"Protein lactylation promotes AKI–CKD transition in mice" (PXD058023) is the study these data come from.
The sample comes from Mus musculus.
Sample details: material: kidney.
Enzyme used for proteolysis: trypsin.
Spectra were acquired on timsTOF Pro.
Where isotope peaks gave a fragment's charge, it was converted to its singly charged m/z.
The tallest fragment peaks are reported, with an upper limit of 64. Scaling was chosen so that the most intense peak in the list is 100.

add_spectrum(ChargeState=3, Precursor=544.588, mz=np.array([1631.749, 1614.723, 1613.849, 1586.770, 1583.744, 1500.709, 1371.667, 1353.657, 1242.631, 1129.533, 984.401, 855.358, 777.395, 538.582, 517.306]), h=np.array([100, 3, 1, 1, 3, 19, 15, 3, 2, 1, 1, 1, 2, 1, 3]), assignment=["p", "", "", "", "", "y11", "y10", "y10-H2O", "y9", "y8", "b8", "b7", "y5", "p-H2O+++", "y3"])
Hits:
1. MEELHSQEMQK(+86.04)R: 0.90
Mods: hydroxyisobutyrylation on K11
Formula: C66H110N20O24S2
Calculated mass: 1630.7443 Da
Explained intensity: 94%
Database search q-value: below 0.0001
From protein: Splicing factor, proline- and glutamine-rich (Sfpq, Q8VIJ6)
Protein positions: 541-552
Neutral mass: 1630.742 Da
Residues whose order the peaks leave open: H5-Q7, Q10-R12